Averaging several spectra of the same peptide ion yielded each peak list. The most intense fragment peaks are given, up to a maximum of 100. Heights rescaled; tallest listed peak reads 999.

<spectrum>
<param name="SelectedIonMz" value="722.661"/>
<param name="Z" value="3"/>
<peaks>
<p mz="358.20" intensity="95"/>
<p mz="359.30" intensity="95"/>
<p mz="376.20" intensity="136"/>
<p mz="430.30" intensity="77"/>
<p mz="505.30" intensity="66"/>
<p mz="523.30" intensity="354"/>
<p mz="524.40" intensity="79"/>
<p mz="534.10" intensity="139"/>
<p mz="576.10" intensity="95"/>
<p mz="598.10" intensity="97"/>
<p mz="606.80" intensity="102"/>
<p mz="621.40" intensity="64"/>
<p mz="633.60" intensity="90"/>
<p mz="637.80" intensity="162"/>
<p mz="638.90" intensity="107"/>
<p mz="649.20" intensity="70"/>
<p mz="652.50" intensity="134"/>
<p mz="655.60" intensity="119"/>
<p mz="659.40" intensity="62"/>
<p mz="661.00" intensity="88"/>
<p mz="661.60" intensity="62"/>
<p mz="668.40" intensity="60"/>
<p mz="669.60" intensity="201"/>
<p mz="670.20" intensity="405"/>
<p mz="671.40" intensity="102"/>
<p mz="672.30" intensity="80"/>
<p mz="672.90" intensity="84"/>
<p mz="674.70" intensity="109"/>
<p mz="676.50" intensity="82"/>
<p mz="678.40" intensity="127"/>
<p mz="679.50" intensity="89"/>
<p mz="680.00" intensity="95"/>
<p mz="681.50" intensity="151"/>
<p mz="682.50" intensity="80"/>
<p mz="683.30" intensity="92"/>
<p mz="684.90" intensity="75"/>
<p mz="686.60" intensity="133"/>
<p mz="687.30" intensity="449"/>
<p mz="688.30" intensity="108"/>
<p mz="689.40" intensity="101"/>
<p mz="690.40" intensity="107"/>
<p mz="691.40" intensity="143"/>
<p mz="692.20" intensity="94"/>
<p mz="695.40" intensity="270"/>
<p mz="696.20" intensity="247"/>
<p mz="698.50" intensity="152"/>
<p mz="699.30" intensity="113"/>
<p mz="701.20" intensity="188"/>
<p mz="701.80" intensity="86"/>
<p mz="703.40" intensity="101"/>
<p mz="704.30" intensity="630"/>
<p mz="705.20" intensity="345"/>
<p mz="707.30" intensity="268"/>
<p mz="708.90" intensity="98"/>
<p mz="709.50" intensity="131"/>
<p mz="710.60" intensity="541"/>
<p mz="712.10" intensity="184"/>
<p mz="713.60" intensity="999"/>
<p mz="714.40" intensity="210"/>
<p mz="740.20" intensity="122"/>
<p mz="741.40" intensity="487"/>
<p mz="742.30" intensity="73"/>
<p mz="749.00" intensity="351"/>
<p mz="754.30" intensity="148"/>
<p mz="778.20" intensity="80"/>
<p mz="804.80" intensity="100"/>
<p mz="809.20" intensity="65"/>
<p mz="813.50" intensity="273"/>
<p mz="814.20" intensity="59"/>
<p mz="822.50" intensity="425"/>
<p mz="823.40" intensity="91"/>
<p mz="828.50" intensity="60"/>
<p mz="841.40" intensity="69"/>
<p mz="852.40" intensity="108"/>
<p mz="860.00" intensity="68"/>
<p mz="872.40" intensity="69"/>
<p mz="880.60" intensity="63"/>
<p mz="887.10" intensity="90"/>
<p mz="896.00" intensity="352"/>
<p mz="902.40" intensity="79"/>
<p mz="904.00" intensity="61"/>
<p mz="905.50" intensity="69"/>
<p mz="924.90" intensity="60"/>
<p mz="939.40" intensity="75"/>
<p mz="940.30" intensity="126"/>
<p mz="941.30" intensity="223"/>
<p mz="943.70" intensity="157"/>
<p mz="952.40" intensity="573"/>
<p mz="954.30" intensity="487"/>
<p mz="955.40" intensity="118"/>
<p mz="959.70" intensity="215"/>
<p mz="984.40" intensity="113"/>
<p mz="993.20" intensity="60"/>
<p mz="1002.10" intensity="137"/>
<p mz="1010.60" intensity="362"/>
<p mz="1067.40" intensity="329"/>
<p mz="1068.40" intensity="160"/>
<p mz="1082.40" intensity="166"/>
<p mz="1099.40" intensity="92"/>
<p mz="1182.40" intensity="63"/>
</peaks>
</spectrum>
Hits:
1. FSDQM(ox)ESLIDNEAFFQTK (confidence 0.99)
Formula: C95H140N22O34S
Theoretical neutral mass: 2164.9623 Da
Protein match: FACT complex subunit spt16 (spt16, O94267)
Residues: 218-235
Residues the ladder does not order: F1-E6, N11-E12, Q16-T17
Assigned peaks:
- 376.20: y3
- 523.30: y4
- 670.20: y5
- 741.40: y6
- 984.40: y8
- 1099.40: y9
- 606.80: y10++
- 754.30: b6
- 841.40: b7
- 954.30: b8
- 1067.40: b9
- 534.10: b9++
- 1182.40: b10
- 713.60: b12++
- 749.00: b13++
- 822.50: b14++
- 896.00: b15++
- 1010.60: b17++
- 505.30: y4-H2O
- 852.40: y7-H2O
- 704.30: b12-H2O++
- 524.40: y4 isotope
- 742.30: y6 isotope
- 955.40: b8 isotope
- 1068.40: b9 isotope

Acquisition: organism=Schizosaccharomyces pombe. Fragmented by CID. The fragment scans are low resolution (about ±0.5 m/z).